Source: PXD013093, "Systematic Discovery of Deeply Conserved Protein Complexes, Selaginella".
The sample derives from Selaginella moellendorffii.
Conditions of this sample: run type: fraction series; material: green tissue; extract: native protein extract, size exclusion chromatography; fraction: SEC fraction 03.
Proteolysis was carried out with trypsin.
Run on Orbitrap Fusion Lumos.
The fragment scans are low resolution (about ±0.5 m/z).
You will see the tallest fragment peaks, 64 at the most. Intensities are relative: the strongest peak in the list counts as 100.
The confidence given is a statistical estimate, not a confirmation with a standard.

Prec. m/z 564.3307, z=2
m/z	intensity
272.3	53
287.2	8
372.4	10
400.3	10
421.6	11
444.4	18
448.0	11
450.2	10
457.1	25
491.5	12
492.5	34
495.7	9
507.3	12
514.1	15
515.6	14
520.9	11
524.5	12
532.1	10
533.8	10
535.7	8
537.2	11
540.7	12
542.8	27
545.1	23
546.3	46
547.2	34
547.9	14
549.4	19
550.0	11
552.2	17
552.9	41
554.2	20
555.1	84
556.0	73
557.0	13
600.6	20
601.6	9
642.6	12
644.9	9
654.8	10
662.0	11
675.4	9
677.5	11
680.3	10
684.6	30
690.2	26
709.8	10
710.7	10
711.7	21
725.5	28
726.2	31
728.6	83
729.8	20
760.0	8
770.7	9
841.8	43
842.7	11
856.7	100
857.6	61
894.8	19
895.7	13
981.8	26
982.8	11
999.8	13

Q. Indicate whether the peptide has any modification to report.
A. Nope.

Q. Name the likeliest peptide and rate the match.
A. SGAALQRPLSK
ID confidence: 99%

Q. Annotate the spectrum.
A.
444.4  y4
600.6  y5
728.6  y6
841.8  y7
421.6  y7^2
457.1  y8^2
492.5  y9^2
287.2  b4
684.6  b7
981.8  b10
711.7  y6-NH3
894.8  b9 or y8-H2O
601.6  y5 isotope
729.8  y6 isotope
842.7  y7 isotope
982.8  b10 isotope

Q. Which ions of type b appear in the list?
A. b4, b7 and b10.

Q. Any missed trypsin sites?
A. No site was missed.